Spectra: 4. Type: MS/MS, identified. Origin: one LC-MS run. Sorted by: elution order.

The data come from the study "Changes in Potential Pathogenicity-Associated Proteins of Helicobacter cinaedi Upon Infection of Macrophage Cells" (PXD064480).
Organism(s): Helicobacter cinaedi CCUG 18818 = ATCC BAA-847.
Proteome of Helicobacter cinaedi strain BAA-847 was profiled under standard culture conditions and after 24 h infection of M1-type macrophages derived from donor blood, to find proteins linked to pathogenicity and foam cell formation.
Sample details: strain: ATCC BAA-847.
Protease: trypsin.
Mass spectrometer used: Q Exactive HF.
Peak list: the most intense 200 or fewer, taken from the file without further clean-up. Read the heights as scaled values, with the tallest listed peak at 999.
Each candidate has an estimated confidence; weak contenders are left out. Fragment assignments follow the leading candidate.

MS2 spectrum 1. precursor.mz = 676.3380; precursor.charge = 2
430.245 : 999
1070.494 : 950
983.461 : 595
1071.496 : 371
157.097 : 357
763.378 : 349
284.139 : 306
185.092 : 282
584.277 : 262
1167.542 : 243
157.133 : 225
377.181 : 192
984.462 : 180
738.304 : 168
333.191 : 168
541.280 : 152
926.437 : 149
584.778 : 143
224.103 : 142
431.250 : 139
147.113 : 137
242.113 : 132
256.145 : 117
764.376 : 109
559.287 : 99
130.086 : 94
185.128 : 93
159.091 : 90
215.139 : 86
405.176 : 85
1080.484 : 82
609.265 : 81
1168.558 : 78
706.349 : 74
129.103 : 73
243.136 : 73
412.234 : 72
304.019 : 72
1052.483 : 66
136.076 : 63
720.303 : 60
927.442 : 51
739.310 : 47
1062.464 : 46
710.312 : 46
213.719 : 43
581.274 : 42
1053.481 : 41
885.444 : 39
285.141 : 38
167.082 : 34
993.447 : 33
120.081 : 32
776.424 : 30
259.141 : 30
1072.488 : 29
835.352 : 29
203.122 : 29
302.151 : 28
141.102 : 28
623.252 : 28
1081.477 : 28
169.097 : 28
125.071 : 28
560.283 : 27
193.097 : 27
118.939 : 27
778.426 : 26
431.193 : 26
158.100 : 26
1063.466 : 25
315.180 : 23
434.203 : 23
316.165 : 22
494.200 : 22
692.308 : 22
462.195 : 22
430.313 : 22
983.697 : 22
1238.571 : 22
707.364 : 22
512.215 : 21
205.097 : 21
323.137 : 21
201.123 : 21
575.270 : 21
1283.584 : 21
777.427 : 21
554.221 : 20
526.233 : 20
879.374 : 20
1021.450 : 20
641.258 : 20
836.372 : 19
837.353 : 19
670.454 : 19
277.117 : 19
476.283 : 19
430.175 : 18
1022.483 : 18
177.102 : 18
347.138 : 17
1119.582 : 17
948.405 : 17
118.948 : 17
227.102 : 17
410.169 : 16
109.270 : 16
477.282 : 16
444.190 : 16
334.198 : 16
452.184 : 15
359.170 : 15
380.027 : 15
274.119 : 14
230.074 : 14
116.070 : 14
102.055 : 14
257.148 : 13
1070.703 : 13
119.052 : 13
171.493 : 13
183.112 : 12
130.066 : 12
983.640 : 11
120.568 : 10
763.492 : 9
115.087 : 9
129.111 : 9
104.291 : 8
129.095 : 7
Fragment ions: 147.113 y1 +K, 333.191 y2 +W, 430.245 y3 +P, 559.287 y4 +E, 706.349 y5 +F, 763.378 y6 +G, 926.437 y7 +Y, 983.461 y8 +G, 1070.494 y9 +S, 1167.542 y10 +P, 584.277 y10++, 185.128 b2 +LA, 129.103 y1-H2O, 130.086 y1-NH3, 315.180 y2-H2O, 316.165 y2-NH3, 412.234 y3-H2O, 541.280 y4-H2O, 1052.483 y9-H2O, 575.270 y10-H2O++, 157.133 a2, 141.102 internal-AP-CO, 157.097 internal-PS-CO, 167.082 internal-PS-H2O, 169.097 internal-AP, 177.102 internal-GF-CO, 185.092 internal-PS, 205.097 internal-GF, 224.103 internal-PSG-H2O, 227.102 internal-EP, 242.113 internal-PSG, 256.145 internal-PW-CO, 277.117 internal-FE, 284.139 internal-PW, 405.176 internal-PSGY, 431.193 internal-GFEP, 462.195 internal-PSGYG, 609.265 internal-PSGYGF, 102.055 imm(E), 120.081 imm(F), 136.076 imm(Y), 159.091 imm(W), 158.100 internal-PS-CO isotope, 257.148 internal-PW-CO isotope, 285.141 internal-PW isotope, 334.198 y2 isotope, 431.250 y3 isotope, 584.778 y10++ isotope, 764.376 y6 isotope, 927.442 y7 isotope, 984.462 y8 isotope, 1053.481 y9-H2O isotope, 1071.496 y9 isotope
ID: LAPSGYGFEPWK
Reliability: 99%
Calculated monoisotopic mass: 1350.6608 Da; Share of listed intensity explained: 77%

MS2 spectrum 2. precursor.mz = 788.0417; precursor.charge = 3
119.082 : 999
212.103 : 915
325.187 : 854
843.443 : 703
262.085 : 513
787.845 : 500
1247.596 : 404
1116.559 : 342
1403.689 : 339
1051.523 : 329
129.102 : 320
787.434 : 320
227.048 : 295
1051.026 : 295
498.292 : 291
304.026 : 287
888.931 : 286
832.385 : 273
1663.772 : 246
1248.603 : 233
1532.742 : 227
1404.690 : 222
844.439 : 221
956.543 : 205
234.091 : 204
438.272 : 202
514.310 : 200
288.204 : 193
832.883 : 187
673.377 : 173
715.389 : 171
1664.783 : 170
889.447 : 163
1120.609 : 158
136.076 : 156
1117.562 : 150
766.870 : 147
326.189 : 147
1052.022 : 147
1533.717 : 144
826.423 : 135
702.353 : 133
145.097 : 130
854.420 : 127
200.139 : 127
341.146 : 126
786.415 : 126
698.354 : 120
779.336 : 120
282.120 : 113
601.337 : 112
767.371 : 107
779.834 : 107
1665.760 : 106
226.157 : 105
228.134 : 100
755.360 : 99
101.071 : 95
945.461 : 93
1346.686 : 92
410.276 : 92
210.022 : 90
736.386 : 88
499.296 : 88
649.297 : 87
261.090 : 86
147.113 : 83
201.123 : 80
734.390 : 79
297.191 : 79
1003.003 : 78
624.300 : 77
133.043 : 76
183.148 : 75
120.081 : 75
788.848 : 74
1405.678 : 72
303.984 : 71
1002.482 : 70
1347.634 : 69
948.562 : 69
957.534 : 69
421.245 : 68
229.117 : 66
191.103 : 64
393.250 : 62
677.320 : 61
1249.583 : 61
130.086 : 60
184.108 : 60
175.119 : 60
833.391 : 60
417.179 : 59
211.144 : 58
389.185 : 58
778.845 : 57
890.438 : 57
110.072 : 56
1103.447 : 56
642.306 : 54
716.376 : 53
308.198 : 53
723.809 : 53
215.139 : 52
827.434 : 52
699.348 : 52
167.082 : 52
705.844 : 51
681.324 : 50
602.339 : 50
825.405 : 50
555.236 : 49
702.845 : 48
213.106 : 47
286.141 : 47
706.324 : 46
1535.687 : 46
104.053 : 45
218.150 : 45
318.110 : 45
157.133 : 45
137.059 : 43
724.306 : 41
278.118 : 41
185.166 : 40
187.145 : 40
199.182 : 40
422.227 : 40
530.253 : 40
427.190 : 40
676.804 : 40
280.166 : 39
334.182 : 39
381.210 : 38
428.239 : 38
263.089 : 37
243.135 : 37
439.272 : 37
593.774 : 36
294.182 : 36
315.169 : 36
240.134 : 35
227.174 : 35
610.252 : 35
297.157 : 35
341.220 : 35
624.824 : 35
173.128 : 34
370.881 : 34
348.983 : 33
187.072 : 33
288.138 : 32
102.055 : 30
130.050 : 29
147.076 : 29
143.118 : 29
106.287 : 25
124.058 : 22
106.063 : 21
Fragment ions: 147.113 y1 +K, 514.310 y4 +PNR, 601.337 y5 +S, 715.389 y6 +N, 786.415 y7 +A, 843.443 y8 +G, 422.227 y8++, 956.543 y9 +I, 1116.559 y10 +C[+57.0215], 1247.596 y11 +M, 624.300 y11++, 1346.686 y12 +V, 1403.689 y13 +G, 702.353 y13++, 1532.742 y14 +E, 766.870 y14++, 1663.772 y15 +M, 832.385 y15++, 888.931 y16++ +I, 945.461 y17++ +I, 1002.482 y18++ +N, 1051.026 y19++ +P, 262.085 b2 +TC[+57.0215], 699.348 b6, 129.102 y1-H2O, 130.086 y1-NH3, 698.354 y6-NH3, 826.423 y8-NH3, 234.091 a2, 286.141 internal-EGV, 288.138 internal-GVM, 318.110 internal-MEG, 325.187 internal-PNI, 341.220 internal-NII, 417.179 internal-MEGV, 438.272 internal-PNII, 102.055 imm(E), 104.053 imm(M), 133.043 imm(C(cam)), 263.089 b2 isotope, 326.189 internal-PNI isotope, 439.272 internal-PNII isotope, 602.339 y5 isotope, 767.371 y14++ isotope, 827.434 y8-NH3 isotope, 832.883 y15++ isotope, 833.391 y15++ 2nd isotope, 844.439 y8 isotope, 1051.523 y19++ isotope, 1052.022 y19++ 2nd isotope, 1117.562 y10 isotope, 1248.603 y11 isotope, 1404.690 y13 isotope, 1664.783 y15 isotope
ID: TC[+57.0215]PNIIMEGVMC[+57.0215]IGANSPNRK
Reliability: 99%
Calculated monoisotopic mass: 2361.1062 Da; Share of listed intensity explained: 49%

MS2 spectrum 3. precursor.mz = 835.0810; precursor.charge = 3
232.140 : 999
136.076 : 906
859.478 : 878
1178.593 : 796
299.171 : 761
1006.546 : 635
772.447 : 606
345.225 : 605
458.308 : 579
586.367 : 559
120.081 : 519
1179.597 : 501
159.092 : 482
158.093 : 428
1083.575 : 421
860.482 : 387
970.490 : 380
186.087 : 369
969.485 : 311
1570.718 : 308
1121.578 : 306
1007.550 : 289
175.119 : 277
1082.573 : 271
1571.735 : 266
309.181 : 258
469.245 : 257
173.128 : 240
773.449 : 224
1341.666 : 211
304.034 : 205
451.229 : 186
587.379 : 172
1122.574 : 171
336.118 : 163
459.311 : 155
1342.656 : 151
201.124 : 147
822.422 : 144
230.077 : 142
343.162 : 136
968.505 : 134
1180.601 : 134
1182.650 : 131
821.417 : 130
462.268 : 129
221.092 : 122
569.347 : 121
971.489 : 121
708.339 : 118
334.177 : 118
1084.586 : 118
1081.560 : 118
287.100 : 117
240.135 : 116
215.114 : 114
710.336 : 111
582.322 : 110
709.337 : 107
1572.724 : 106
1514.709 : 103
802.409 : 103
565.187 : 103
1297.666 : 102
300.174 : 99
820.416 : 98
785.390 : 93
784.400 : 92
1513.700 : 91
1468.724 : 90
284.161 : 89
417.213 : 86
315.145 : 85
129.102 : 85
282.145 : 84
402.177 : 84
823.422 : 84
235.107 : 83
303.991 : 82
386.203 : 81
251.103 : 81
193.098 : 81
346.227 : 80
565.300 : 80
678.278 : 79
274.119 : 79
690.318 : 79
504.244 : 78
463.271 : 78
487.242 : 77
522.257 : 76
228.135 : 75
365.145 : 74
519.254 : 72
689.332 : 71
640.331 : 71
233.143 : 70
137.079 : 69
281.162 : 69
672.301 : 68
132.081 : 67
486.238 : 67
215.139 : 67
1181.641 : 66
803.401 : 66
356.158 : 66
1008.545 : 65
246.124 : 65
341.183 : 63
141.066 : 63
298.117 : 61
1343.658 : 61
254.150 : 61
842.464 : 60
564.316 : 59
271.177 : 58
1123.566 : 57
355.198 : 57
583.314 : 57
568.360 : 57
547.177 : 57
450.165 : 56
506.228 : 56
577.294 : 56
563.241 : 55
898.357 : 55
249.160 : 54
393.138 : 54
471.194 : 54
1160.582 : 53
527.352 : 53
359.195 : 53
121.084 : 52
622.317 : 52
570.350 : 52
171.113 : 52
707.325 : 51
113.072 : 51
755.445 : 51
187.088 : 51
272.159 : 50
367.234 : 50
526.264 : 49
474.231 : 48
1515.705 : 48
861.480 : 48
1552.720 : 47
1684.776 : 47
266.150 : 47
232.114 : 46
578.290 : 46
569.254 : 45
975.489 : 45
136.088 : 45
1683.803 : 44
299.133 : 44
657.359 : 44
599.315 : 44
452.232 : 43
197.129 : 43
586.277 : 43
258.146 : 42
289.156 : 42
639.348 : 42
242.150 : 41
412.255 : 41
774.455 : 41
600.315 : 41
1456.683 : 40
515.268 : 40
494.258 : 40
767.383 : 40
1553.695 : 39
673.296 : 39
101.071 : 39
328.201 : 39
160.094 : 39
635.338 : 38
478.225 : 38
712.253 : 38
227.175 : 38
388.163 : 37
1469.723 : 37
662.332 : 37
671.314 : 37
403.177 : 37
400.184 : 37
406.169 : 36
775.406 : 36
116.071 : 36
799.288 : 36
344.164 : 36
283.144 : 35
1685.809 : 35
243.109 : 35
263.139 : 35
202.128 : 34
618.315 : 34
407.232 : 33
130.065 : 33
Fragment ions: 175.119 y1 +R, 232.140 y2 +G, 345.225 y3 +L, 458.308 y4 +I, 586.367 y5 +Q, 772.447 y6 +W, 859.478 y7 +S, 1006.546 y8 +F, 1121.578 y9 +D, 1178.593 y10 +G, 1341.666 y11 +Y, 1456.683 y12 +D, 1513.700 y13 +G, 1570.718 y14 +G, 1683.803 y15 +I, 186.087 b2 +NA, 299.171 b3 +I, 386.203 b4 +S, 657.359 b7 +TIG, 820.416 b8 +Y, 215.114 y2-NH3, 328.201 y3-NH3, 1160.582 y10-H2O, 662.332 y11-H2O++, 1552.720 y14-H2O, 1553.695 y14-NH3, 281.162 b3-H2O, 282.145 b3-NH3, 469.245 b5-H2O, 582.322 b6-H2O, 639.348 b7-H2O, 640.331 b7-NH3, 802.409 b8-H2O, 803.401 b8-NH3, 158.093 a2, 271.177 a3, 171.113 internal-IG, 193.098 internal-GY-CO, 197.129 internal-TI-H2O, 215.139 internal-TI, 221.092 internal-GY, 227.175 internal-IL, 228.135 internal-IGG, 230.077 internal-GGD, 235.107 internal-FS, 242.150 internal-QI, 246.124 internal-SW-CO, 254.150 internal-AIS-H2O, 272.159 internal-AIS, 274.119 internal-SW, 315.145 internal-WQ, 334.177 internal-IGY, 336.118 internal-GDY, 343.162 internal-IGGD, 359.195 internal-STIG, 393.138 internal-GGDY, 402.177 internal-SWQ, 412.255 internal-QILG, 101.071 imm(Q), 120.081 imm(F), 136.076 imm(Y), 159.092 imm(W), 121.084 imm(F) isotope, 137.079 imm(Y) isotope, 160.094 imm(W) isotope, 233.143 y2 isotope, 300.174 b3 isotope, 344.164 internal-IGGD isotope, 346.227 y3 isotope, 403.177 internal-SWQ isotope, 459.311 y4 isotope, 773.449 y6 isotope, 774.455 y6 2nd isotope, 860.482 y7 isotope, 861.480 y7 2nd isotope, 1007.550 y8 isotope, 1008.545 y8 2nd isotope, 1122.574 y9 isotope, 1179.597 y10 isotope, 1180.601 y10 2nd isotope, 1514.709 y13 isotope, 1515.705 y13 2nd isotope, 1571.735 y14 isotope
ID: NAISTIGYIGGDYGDFSWQILGR
Reliability: 99%
Calculated monoisotopic mass: 2502.2179 Da; Share of listed intensity explained: 63%
Likely interfering peptide: SLGNDVLFIMDSVTR, 2+, precursor 833.93. Ions: 201.124 b2, 258.146 b3, 462.268 y4, 577.294 y5, 708.339 y6, 821.417 y7

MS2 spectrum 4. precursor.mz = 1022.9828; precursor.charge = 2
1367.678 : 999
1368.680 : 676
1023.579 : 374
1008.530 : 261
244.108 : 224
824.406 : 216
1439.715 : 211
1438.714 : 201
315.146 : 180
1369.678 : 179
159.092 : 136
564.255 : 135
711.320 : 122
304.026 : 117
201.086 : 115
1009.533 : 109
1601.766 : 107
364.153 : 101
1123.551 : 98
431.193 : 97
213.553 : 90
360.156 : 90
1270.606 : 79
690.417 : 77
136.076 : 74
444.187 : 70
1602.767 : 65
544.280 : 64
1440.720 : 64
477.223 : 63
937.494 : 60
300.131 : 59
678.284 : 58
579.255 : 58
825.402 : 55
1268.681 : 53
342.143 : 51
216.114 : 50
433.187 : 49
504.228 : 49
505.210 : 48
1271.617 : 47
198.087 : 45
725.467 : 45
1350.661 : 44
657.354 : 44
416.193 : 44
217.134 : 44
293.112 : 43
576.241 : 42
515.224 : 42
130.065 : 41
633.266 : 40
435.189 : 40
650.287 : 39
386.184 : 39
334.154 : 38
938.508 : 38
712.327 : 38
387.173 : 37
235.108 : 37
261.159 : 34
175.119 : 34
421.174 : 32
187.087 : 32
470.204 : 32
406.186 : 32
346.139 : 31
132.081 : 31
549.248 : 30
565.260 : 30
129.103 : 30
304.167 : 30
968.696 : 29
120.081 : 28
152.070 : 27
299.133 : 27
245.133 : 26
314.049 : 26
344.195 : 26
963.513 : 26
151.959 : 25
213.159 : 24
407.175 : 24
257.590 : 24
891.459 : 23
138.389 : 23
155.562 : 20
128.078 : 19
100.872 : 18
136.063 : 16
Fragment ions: 175.119 y1 +R, 406.186 y3 +C[+57.0215]A, 477.223 y4 +A, 564.255 y5 +S, 711.320 y6 +F, 824.406 y7 +L, 937.494 y8 +I, 1008.530 y9 +A, 1123.551 y10 +D, 1367.678 y12 +PF, 1438.714 y13 +A, 1601.766 y14 +Y, 244.108 b2 +GW, 315.146 b3 +A, 444.187 b4 +E, 678.284 b6 +YA, 1350.661 y12-NH3, 216.114 a2, 416.193 a4, 201.086 internal-AE, 235.108 internal-YA, 261.159 internal-LF, 293.112 internal-EY, 360.156 internal-PFD, 431.193 internal-APFD, 435.189 internal-AEYA, 544.280 internal-PFDAI, 120.081 imm(F), 136.076 imm(Y), 159.092 imm(W), 565.260 y5 isotope, 712.327 y6 isotope, 1009.533 y9 isotope, 1368.680 y12 isotope, 1369.678 y12 2nd isotope, 1439.715 y13 isotope, 1440.720 y13 2nd isotope, 1602.767 y14 isotope
ID: GWAEYAPFDAILFSAC[+57.0215]AR
Reliability: 99%
Calculated monoisotopic mass: 2043.9513 Da; Share of listed intensity explained: 67%